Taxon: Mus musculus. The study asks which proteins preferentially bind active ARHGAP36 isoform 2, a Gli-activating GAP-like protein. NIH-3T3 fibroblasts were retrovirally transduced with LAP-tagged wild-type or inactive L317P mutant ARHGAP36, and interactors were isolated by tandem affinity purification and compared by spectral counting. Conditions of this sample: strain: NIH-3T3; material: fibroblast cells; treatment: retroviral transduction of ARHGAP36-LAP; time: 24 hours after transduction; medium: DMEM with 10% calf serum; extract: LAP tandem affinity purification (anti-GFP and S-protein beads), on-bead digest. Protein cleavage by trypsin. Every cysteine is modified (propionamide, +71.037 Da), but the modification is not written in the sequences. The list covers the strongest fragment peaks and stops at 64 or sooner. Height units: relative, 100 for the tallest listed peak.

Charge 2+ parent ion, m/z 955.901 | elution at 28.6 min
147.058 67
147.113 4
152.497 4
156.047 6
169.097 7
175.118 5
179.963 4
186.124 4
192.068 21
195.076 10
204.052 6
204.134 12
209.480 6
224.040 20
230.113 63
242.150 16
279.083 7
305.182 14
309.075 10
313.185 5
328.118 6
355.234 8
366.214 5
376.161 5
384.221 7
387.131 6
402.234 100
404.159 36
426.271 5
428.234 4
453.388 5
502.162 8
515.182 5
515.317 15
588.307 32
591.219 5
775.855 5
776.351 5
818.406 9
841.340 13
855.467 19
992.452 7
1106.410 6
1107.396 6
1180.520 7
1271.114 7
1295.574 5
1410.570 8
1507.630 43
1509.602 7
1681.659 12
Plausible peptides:
1. TQCPDDSTCCELPTGK (prob. 99%)
Calculated mass: 1909.7856 Da | Share of listed intensity explained: 50% | Cleavages seen: 10 of 15 | Source protein: Progranulin (Grn, P28798) | Position in protein: 212-227
Fragment matches:
ion	m/z
y1	147.113
y2-H2O	186.124
y2	204.134
b2	230.113
y3	305.182
a3	376.161
y4-H2O	384.221
b3-NH3	387.131
y4	402.234
b3	404.159
int. CPDD	502.162
y5	515.317
y7	818.406
y14++	841.340
y8	992.452
y10	1180.520
y13	1507.630